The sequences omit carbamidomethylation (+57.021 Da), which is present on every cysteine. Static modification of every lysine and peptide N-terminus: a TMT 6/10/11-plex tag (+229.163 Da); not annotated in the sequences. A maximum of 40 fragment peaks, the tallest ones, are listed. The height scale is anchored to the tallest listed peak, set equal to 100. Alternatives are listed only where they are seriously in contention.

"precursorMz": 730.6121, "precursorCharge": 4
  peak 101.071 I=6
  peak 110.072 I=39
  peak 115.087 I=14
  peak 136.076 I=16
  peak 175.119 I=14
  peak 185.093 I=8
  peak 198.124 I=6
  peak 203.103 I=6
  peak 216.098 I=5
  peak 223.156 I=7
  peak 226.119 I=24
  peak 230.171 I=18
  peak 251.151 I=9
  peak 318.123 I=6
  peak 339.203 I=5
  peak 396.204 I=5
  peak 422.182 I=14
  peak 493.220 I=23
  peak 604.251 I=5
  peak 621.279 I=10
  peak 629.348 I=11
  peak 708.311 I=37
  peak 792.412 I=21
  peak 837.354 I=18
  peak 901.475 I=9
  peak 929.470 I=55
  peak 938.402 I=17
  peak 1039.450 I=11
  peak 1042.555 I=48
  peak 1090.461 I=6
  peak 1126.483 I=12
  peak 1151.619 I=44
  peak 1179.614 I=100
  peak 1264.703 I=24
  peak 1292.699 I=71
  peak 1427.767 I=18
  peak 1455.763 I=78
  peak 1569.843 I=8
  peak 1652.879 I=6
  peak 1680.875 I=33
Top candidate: EQAAYHLHIYPQLSTTESQASCR (prob. 99%)
Elemental formula: C123[13C]4H196N35[15N]O41S
Theoretical neutral mass: 2918.4184 Da
Precursor error: +0.3 ppm
Source protein: Unconventional myosin-IXb (MYO9B, Q13459)
Protein positions: 13-35
Observed mass: 2918.419 Da
Order not fixed by the main ion series: E1-A4, P11-Q12, S21-C22
Interpreted peaks: [(1179.614, "b8"), (1455.763, "b10"), (1292.699, "b9"), (929.470, "b6"), (1042.555, "b7"), (1151.619, "a8"), (110.072, "immonium H"), (708.311, "y6"), (1680.875, "b12"), (226.119, "int. PQ"), (1264.703, "a9"), (493.220, "y4"), (792.412, "b5"), (230.171, "cleaved tag"), (1427.767, "a10"), (837.354, "y7"), (938.402, "y8"), (136.076, "immonium Y"), (422.182, "y3"), (175.119, "y1"), (1126.483, "y10"), (629.348, "b4"), (1039.450, "y9"), (621.279, "y5"), (901.475, "a6"), (251.151, "int. HL"), (185.093, "int. TT-H2O"), (223.156, "int. HL-CO"), (318.123, "y2-NH3"), (101.071, "immonium Q"), (1652.879, "a12"), (198.124, "int. PQ-CO"), (203.103, "int. TT"), (604.251, "y5-NH3"), (216.098, "int. SQ"), (339.203, "int. PQL")]

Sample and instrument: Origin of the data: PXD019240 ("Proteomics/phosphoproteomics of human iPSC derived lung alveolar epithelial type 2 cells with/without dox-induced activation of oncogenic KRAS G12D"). Sampled organism(s): Homo sapiens. Sample details: strain: iPSC line with NKX2-1 GFP and SFTPC tdTomato reporters; material: iPSC-derived alveolar epithelial type 2 cells; genotype: doxycycline-inducible KRAS G12D in AAVS1; extract: whole proteome; tmt mix: doxycycline vs vehicle. Digested with trypsin. The mass spectrometer used for acquisition was Q Exactive HF-X. Fragment peaks have been charge-reduced to 1+ wherever their charge could be determined.